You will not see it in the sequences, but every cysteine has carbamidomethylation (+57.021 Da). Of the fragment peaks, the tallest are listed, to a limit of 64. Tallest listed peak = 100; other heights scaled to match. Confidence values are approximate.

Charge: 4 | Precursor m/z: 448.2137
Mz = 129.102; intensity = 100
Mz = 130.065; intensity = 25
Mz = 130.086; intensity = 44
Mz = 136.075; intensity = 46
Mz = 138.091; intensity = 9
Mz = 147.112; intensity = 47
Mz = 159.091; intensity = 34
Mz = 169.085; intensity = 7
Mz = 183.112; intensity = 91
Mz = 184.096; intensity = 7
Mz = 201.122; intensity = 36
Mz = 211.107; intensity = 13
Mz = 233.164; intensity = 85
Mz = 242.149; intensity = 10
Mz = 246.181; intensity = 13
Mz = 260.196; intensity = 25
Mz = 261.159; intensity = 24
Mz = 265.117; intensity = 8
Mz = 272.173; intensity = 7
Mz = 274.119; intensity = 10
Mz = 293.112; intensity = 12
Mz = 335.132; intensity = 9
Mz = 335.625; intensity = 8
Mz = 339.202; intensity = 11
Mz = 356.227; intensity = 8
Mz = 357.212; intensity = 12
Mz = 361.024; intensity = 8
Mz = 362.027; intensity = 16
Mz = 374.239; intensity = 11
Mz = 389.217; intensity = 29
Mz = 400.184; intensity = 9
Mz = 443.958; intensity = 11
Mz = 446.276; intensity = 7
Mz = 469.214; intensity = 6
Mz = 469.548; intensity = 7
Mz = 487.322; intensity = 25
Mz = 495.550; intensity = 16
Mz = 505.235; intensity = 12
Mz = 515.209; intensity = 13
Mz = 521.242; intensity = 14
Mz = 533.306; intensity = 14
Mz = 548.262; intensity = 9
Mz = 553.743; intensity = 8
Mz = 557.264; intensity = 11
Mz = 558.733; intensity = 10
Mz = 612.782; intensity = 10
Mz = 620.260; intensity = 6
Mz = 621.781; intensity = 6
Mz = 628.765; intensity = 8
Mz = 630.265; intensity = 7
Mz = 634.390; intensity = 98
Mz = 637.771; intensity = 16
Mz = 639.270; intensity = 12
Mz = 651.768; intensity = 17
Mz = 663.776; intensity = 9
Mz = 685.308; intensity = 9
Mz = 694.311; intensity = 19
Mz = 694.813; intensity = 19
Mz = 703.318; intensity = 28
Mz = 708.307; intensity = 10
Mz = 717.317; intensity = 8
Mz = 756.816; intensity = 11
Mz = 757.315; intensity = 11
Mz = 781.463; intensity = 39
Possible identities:
1) EVGVYEALKDDSWLK + a calcium ion in place of two protons (+37.947 Da) (site open) (probable)
Source protein: Malate dehydrogenase, cytoplasmic (Mdh1, P14152); Protein's organism: Mus musculus
Matched peaks: y1-H2O (129.102) | y1 (147.112) | immonium Y (136.075) | y1-NH3 (130.086) | a2 (201.122) | immonium W (159.091) | y11++ (703.318) | y2 (260.196) | y11-H2O++ 13C (694.813) | y11-H2O++ (694.311) | y13+++ (521.242) | y4 (533.306) | b2-H2O (211.107) | b9-H2O++ (505.235) | int(LKD) (357.212) | b13-NH3++ (757.315) | p-NH3++++ (443.958) | b13-H2O++ (756.816) | y10-H2O++ (612.782) | b12-H2O++ (663.776) | y11+++ 13C (469.548) | y3 (446.276) | y11+++ (469.214) | b11-H2O++ (620.260) | y10++ (621.781)

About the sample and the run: Sample source (organism): Mus musculus. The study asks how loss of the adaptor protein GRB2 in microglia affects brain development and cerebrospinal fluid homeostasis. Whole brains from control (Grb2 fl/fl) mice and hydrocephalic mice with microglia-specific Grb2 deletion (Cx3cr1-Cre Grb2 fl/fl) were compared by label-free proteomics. The sample: material: whole brain; genotype: microglia-specific Grb2 knockout (Cx3cr1-Cre Grb2 fl/fl); health: hydrocephalus. Proteolysis was carried out with trypsin. Mass spectrometer: Q Exactive Plus. Fragmentation method: HCD.